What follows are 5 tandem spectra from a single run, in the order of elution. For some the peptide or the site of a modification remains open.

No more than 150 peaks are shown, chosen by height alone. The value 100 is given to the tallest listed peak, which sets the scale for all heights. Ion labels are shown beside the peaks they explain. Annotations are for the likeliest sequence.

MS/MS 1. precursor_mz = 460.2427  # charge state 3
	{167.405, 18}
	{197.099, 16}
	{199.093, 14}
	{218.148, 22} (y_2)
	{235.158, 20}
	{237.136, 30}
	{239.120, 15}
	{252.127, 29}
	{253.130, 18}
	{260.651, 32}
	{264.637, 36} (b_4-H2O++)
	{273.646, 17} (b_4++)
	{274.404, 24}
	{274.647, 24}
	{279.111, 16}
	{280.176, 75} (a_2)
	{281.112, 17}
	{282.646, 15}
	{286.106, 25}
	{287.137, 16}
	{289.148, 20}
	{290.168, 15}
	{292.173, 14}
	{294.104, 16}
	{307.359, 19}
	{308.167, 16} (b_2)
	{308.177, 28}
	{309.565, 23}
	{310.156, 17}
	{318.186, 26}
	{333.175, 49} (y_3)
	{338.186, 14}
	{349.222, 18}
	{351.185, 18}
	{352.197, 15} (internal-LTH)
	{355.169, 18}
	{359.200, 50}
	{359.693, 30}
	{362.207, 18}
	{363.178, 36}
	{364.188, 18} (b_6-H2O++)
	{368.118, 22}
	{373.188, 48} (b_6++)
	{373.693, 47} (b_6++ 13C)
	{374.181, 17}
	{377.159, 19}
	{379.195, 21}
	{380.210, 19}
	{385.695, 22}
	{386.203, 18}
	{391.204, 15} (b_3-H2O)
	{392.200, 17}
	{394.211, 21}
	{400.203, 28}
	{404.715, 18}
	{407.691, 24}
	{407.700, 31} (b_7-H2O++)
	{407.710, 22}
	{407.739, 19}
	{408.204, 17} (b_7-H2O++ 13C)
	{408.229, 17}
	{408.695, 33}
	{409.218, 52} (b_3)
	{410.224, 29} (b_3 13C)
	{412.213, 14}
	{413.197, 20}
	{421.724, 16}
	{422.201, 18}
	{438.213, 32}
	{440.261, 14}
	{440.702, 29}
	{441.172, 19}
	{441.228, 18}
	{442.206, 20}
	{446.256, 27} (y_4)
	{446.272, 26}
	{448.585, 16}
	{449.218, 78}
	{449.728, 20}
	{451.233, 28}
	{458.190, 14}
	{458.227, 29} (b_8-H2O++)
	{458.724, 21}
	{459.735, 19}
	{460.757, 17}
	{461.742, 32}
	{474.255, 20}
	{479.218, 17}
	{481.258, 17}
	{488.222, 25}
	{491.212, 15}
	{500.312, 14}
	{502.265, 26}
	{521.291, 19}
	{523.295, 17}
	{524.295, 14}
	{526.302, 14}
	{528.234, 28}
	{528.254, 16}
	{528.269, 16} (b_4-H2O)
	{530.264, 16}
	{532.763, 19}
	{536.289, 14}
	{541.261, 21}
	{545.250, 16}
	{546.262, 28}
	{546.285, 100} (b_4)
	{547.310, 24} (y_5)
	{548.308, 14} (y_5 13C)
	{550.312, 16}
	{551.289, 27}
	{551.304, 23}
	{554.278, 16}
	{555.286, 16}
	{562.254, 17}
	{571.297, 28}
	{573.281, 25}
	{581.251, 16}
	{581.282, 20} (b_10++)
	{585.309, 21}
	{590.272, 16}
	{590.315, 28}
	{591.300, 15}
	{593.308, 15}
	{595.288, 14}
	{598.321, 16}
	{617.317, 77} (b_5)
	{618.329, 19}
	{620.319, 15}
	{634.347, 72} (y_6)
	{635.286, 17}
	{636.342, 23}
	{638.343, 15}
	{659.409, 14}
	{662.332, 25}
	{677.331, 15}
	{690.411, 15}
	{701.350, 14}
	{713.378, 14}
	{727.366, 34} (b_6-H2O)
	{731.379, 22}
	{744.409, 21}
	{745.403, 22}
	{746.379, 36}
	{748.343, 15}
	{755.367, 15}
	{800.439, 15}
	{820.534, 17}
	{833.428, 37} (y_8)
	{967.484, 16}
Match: [+57.0215]-HLTHAQSTLDAK
ID confidence: 65%
Alternative assignments: H[+57.0215]LTHAQSTLDAK, probability 5%
Too few site-determining ions to place the modification firmly.

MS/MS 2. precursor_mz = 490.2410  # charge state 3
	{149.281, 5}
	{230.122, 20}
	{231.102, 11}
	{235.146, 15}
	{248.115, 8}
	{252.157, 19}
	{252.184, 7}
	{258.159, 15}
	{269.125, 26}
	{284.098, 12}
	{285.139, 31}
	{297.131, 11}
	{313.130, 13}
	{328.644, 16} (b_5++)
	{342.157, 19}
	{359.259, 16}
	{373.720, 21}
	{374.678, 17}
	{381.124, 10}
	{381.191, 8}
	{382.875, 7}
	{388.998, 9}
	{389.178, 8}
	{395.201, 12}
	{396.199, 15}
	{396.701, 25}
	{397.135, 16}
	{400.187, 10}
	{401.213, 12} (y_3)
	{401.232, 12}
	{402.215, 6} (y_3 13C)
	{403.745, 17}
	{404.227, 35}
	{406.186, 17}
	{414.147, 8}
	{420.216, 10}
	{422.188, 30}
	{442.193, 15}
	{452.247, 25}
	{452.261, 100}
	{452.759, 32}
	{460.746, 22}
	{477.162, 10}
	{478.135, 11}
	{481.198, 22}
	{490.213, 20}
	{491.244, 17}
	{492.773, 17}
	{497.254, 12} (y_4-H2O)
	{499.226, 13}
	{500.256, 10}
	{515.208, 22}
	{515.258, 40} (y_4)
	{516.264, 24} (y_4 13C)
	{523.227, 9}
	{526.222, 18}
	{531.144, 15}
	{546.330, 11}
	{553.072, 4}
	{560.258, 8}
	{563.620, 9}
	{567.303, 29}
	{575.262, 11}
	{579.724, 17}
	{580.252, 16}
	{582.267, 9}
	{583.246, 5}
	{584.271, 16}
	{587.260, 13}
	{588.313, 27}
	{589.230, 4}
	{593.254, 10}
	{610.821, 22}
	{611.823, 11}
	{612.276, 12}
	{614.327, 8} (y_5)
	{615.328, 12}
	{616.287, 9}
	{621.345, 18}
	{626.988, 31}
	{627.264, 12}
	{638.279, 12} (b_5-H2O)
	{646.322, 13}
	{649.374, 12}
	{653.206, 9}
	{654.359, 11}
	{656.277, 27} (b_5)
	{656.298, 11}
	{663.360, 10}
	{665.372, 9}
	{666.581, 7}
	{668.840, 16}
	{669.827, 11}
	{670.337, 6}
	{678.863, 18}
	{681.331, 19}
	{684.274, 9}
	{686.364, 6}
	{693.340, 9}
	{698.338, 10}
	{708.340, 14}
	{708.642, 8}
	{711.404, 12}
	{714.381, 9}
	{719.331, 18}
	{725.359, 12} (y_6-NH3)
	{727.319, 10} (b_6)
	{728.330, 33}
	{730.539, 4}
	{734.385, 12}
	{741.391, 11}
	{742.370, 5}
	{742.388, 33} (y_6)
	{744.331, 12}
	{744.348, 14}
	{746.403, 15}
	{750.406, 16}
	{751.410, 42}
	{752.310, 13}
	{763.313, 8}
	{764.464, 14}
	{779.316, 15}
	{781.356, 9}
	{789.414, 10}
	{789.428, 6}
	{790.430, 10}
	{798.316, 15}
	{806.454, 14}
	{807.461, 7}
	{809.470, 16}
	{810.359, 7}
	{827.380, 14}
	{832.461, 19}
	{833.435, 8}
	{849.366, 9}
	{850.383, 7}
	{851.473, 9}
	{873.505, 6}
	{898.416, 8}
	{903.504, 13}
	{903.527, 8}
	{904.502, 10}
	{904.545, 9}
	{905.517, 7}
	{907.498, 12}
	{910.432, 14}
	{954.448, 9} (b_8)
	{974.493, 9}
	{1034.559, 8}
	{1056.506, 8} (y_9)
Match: [+57.0215]-AFHNEAQVNPER
ID confidence: 25%
Alternative assignments: AFH[+57.0215]NEAQVNPER, probability 10%
Too few site-determining ions to place the modification firmly.

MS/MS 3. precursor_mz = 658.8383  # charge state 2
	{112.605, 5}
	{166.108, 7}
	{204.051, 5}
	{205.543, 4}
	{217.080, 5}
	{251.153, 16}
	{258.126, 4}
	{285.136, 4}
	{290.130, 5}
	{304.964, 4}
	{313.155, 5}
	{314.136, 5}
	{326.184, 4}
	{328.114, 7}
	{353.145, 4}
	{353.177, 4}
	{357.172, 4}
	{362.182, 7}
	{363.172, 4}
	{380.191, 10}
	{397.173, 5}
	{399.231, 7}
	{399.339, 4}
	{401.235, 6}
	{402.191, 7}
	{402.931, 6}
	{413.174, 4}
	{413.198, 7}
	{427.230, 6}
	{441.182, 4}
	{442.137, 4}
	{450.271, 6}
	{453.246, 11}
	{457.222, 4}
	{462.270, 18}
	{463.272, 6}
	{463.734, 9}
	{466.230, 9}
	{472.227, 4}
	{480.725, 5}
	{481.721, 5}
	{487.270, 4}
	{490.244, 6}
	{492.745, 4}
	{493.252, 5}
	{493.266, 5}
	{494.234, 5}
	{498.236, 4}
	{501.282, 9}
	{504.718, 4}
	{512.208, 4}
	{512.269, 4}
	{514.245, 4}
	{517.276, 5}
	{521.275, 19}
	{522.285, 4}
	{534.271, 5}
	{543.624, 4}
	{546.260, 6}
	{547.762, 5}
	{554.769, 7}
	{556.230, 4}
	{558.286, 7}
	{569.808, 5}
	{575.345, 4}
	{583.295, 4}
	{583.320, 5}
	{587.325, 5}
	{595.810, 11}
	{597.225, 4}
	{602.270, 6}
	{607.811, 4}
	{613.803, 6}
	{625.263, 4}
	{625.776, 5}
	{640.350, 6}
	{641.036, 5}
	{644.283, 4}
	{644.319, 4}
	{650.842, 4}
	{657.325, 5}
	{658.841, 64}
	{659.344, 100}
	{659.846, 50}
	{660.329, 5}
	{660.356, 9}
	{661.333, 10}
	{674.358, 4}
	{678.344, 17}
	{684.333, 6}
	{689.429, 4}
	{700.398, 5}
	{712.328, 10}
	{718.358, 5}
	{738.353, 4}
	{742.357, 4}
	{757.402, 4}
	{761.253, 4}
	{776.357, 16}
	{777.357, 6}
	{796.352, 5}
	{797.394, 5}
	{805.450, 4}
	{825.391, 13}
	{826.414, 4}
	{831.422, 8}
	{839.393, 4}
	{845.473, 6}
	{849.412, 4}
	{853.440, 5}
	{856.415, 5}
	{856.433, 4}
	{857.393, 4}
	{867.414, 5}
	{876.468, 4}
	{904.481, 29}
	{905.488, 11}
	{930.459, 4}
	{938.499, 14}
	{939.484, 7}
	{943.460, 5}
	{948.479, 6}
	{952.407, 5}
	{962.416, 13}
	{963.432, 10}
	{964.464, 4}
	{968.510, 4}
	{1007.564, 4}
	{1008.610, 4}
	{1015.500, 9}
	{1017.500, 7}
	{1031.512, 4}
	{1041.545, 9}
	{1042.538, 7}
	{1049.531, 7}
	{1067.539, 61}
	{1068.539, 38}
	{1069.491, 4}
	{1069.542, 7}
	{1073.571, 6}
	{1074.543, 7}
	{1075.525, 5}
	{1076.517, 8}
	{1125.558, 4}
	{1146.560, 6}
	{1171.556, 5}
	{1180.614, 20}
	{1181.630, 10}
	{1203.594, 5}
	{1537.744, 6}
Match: no reliable match

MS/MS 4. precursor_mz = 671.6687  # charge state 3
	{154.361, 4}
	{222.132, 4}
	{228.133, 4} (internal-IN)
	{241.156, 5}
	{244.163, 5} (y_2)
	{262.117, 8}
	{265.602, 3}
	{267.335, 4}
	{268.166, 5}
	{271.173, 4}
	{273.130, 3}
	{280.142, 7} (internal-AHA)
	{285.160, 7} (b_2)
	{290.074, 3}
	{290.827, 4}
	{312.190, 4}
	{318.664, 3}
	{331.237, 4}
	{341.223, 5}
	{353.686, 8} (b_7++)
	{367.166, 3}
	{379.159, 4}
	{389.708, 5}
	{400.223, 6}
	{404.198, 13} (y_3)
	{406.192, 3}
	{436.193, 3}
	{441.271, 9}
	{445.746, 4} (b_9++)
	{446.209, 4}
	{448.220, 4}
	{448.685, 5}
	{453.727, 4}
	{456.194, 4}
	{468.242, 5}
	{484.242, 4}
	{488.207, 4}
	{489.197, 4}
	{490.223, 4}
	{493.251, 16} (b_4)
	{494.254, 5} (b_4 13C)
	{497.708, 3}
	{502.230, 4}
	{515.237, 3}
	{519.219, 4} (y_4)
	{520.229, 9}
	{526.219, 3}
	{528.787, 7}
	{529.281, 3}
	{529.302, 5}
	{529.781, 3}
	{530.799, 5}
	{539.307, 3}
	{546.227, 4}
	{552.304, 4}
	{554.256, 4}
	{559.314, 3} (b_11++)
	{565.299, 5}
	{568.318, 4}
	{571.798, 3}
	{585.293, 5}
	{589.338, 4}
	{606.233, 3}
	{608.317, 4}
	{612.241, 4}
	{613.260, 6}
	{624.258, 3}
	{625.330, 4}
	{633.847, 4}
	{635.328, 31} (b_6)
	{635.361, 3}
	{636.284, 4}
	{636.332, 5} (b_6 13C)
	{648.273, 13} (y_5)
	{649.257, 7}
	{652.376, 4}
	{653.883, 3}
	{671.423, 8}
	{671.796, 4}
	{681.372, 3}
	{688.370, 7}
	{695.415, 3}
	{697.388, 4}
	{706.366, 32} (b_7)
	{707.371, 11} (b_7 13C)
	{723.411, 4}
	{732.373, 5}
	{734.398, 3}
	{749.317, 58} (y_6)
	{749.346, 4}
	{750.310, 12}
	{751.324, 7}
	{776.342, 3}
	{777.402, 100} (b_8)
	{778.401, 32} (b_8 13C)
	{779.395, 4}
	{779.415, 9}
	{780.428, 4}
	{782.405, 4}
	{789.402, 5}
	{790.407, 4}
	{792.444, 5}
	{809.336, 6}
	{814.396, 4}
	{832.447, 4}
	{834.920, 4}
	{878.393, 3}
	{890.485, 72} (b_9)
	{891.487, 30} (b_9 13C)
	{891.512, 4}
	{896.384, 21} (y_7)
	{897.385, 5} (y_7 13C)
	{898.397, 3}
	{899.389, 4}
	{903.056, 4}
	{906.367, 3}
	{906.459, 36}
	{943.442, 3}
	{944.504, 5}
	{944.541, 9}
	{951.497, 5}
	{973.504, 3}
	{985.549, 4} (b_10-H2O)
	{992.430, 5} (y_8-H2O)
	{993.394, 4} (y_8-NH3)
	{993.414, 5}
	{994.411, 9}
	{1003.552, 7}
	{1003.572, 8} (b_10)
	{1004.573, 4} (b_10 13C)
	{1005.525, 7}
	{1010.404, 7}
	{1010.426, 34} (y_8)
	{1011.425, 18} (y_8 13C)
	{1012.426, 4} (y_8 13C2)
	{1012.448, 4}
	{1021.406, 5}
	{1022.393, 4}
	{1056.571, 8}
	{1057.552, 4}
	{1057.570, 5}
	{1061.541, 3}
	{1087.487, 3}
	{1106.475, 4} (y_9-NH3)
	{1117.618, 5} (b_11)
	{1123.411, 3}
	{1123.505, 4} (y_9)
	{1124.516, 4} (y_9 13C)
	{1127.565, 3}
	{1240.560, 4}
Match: [+57.0215]-VQAHAAAALINFTEDC[+57.0215]PK
ID confidence: 60%
Alternative assignments: VQAH[+57.0215]AAAALINFTEDC[+57.0215]PK, probability 10%
Too few site-determining ions to place the modification firmly.

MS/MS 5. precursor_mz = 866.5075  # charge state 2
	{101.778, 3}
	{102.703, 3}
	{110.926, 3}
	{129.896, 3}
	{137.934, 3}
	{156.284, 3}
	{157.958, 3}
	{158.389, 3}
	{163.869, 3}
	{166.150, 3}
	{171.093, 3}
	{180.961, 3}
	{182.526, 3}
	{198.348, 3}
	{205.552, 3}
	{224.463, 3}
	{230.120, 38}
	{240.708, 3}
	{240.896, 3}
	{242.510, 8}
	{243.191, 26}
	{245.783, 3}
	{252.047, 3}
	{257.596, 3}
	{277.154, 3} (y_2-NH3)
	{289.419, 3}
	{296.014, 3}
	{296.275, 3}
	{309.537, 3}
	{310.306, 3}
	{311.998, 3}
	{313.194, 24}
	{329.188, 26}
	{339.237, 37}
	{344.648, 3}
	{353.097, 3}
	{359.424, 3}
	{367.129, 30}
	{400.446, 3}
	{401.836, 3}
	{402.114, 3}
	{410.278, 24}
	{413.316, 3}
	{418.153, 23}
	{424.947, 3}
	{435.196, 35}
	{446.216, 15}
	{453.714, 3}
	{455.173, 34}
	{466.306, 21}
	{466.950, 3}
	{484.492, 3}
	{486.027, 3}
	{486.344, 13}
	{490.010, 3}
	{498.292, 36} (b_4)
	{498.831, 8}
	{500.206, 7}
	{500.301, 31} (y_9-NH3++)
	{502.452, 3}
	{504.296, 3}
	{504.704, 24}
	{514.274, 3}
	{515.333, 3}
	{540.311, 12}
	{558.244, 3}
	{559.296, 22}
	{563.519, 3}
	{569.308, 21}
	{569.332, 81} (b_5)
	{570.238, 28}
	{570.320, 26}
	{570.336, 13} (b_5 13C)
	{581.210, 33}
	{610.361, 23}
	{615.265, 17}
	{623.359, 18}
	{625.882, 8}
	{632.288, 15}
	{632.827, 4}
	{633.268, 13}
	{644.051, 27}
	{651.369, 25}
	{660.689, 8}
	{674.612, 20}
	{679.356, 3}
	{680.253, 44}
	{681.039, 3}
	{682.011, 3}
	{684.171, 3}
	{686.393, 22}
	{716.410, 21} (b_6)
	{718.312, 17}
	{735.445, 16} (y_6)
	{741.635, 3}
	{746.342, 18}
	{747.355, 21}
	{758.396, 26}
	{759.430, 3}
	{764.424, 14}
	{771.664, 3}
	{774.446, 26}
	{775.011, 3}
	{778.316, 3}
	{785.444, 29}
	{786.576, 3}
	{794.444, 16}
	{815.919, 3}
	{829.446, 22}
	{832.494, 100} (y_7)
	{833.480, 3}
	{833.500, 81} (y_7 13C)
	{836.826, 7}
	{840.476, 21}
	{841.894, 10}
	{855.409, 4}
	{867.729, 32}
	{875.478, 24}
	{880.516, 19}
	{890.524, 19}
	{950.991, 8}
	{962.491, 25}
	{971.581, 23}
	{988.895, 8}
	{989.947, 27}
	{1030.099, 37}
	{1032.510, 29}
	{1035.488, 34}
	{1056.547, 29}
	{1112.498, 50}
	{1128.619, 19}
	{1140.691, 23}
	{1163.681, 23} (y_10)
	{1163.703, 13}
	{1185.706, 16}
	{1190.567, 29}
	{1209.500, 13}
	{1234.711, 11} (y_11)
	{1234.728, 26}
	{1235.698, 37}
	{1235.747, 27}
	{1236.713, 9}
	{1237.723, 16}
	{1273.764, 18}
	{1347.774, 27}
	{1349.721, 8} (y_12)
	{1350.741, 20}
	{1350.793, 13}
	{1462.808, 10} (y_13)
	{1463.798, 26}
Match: [+57.0215]-LVLDAFALPLTNLFK
ID confidence: 45%
Alternative assignments: none close

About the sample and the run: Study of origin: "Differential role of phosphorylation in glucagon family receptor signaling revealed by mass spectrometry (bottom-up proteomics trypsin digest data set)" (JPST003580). The sample originates from Homo sapiens. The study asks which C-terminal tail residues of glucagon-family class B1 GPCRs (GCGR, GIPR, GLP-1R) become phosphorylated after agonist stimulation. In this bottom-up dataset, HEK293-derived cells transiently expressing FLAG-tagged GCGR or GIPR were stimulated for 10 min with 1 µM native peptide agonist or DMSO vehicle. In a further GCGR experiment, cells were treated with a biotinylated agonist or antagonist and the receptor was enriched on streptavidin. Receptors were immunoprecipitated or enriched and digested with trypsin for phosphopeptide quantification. Enzyme used for proteolysis: trypsin.